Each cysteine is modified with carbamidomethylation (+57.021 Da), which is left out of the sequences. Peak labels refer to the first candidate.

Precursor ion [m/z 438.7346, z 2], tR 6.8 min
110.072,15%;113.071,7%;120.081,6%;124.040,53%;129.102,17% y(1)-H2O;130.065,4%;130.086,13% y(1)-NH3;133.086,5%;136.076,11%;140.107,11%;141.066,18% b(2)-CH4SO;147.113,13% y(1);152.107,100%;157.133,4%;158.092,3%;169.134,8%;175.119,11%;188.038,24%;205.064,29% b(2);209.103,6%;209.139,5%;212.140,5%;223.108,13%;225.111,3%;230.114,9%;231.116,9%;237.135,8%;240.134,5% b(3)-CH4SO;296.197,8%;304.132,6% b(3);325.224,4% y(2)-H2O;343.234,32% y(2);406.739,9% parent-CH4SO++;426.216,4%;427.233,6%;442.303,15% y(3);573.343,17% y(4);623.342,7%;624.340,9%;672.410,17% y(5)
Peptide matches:
- GM(+15.99)VMVK(+68.03)K	0.90
Calculated monoisotopic mass: 875.4609 Da; Error: -7.1 ppm; Explained intensity: 35%; Bond coverage: 5 of 6; Protein: Aspartate ammonia-lyase (aspA, Q8XDS0); Species: Escherichia coli; Measured neutral mass: 875.455 Da; Residues whose order the peaks leave open: G1-M2

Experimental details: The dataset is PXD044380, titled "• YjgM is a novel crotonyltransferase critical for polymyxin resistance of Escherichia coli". The sample comes from Escherichia coli. Sample conditions: material: whole-cell protein; genotype: wild type; extract: crotonyl-lysine peptide enrichment. Protease: trypsin. Spectra from Q Exactive, fragmentation method HCD.